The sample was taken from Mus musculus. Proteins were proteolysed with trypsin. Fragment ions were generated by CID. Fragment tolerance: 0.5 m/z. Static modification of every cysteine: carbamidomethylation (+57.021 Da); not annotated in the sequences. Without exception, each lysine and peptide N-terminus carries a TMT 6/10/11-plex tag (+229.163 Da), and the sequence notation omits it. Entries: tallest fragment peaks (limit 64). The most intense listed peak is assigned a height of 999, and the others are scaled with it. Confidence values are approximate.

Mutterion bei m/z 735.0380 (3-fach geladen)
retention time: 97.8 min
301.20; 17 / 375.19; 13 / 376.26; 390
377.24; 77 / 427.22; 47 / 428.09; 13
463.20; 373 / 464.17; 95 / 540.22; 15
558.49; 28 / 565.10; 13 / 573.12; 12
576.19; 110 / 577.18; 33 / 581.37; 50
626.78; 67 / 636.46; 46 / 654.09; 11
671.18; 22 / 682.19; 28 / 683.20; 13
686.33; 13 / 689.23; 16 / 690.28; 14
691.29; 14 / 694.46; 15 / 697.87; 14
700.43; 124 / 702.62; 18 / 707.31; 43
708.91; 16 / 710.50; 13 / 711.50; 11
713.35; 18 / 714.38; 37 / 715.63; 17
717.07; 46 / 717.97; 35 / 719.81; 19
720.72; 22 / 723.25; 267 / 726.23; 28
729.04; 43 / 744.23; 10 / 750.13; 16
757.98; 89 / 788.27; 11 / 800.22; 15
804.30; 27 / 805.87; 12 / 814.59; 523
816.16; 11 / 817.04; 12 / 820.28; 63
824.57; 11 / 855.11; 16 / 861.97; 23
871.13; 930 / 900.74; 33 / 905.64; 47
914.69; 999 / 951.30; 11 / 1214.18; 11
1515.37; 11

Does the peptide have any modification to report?
Modifications to report: none.

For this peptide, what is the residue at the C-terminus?
Lysine (K).

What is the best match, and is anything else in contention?
APSSDEECFFDLLSK (prob. 99%)

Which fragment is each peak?
y1+ (376.26), y2+ (463.20), y3+ (576.19), y5+ (804.30), b9++ (626.78), b10++ (700.43), b11++ (757.98), b12++ (814.59), b13++ (871.13), b14++ (914.69), y3-H2O+ (558.49), b13-H2O++ (861.97), precursor-H2O+++ (729.04), y1+ isotope (377.24), y2+ isotope (464.17), y3+ isotope (577.18)

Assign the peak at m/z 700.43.
m/z 700.43 = b10++; the first 10 residues (APSSDEECFF), charge 2+.

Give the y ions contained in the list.
y1, y2, y3 and y5.

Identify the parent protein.
G-protein-signaling modulator 1 (Gpsm1, Q6IR34), residues 488 to 502.